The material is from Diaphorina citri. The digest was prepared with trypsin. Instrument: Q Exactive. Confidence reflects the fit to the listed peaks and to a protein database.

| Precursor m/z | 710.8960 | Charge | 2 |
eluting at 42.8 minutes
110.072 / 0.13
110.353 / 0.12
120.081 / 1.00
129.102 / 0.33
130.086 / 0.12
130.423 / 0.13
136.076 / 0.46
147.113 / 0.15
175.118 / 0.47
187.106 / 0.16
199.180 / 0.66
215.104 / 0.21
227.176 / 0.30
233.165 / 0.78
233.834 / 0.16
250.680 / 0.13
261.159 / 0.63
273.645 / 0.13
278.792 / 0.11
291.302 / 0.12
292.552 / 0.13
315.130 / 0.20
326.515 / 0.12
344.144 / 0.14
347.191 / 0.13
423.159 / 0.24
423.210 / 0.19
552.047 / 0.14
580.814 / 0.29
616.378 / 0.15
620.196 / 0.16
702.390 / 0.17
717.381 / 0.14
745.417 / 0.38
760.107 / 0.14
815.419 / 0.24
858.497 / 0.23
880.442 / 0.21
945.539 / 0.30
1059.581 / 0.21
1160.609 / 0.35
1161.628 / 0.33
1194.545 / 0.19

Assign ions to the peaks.
* 175.118 = y1 +R
* 616.378 = y5
* 745.417 = y6 +E
* 858.497 = y7 +L
* 945.539 = y8 +S
* 1059.581 = y9 +N
* 1160.609 = y10 +T
* 580.814 = y10++
* 261.159 = b2 +FL
* 233.165 = a2
* 702.390 = precursor-NH3++
* 120.081 = F immonium

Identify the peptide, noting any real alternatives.
FLTNSLEAELKR
Assignment confidence: secure, 99%
Competing matches: none

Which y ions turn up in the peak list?
y1, y5, y6, y7, y8, y9 and y10.

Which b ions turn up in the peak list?
b2.